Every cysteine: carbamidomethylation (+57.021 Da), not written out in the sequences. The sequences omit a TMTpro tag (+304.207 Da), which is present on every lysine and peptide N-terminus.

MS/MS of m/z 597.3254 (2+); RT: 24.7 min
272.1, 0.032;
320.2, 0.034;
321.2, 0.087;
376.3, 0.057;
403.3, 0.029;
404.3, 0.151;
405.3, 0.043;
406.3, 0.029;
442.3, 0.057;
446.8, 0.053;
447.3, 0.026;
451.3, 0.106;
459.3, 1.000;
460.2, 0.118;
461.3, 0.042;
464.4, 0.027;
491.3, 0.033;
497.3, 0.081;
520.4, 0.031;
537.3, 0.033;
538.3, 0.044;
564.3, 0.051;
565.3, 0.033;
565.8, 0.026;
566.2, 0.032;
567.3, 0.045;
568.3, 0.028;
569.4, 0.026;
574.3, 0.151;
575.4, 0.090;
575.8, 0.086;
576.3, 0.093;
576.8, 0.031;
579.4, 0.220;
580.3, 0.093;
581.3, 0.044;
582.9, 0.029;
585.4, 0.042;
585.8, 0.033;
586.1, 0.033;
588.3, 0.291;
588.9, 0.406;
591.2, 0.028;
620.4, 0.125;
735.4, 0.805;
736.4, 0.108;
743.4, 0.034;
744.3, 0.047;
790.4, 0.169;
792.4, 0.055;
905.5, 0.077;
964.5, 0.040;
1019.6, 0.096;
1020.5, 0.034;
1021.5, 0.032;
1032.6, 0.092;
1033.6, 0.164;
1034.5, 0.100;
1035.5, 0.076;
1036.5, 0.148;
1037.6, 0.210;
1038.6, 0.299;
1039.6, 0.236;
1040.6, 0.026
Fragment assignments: y2-17 (272.1) | a1 (376.3) | b1 (404.3) | b1+i (405.3) | y4-17 (442.3) | y4 (459.3) | y4+i (460.2) | b2 (491.3) | y5 (574.3) | precursor-18^2 (588.3) | b3 (620.4) | b4 (735.4) | b4+i (736.4) | y7 (790.4) | b5 (792.4) | b6 (905.5) | b7 (1019.6) | b7+i (1020.5)
Top hit: VSEDGINR [99%]
Theoretical neutral mass: 1192.6373 Da | Matched intensity: 49% | Bonds covered: 7 of 7 | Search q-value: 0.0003 | Source protein: Alpha- and gamma-adaptin-binding protein p34 (AAGAB, Q6PD74) | Location: 117-124 | Species: Homo sapiens | Measured neutral mass: 1192.636 Da | Residues whose order the peaks leave open: none

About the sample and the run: Organism: Homo sapiens. Recorded for this sample: strain: Ramos; material: cells; extract: streptavidin enrichment of probe-labelled proteins (protein-directed ABPP); method: TMT multiplex, MS3, Orbitrap; multiplexed conditions: DMSO or competitors FWG-1A, FWG-1B, FWG-2A, FWG-2B (50 µM, 3 h) followed by alkyne probes FWG-3A, FWG-3B, FWG-4A, FWG-4B (10 µM, 1 h); fraction: 03. Enzymatic digestion was performed using trypsin. Fragmentation was carried out by CID. Low-resolution MS/MS; allow 0.5 m/z on fragment masses.